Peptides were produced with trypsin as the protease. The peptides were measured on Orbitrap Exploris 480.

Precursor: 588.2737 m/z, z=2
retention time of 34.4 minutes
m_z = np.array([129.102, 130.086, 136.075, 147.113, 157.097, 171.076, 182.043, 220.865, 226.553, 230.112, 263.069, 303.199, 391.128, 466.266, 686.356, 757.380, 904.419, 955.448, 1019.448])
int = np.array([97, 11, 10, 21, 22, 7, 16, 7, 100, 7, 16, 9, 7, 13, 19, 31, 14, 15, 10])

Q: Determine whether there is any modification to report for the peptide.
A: Yes. Reportable: oxidation on M4.

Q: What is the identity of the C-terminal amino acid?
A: Lysine [K].

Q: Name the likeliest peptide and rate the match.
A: GVDM(+15.99)AGYYGVK, near certain, 99%

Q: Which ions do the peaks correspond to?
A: 129.10 -> a2 | 130.09 -> y1-NH3 | 136.08 -> Imm-Y | 147.11 -> y1 | 157.10 -> b2 | 263.07 -> int DM(+15.99) | 303.20 -> y3 | 391.13 -> int DM(+15.99)AG | 466.27 -> y4 | 686.36 -> y6 | 757.38 -> y7 | 904.42 -> y8 | 955.45 -> y9-CH4SO | 1019.45 -> y9

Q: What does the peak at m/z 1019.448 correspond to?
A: Peak m/z 1019.448 -> y9: the last 9 residues (DMAGYYGVK), charge 1+.

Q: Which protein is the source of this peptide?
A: BMP family ABC transporter substrate-binding protein (CBS1_08005, A0ABX5QT34), residues 280 to 290.

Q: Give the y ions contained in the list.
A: y1, y3, y4, y6, y7, y8 and y9.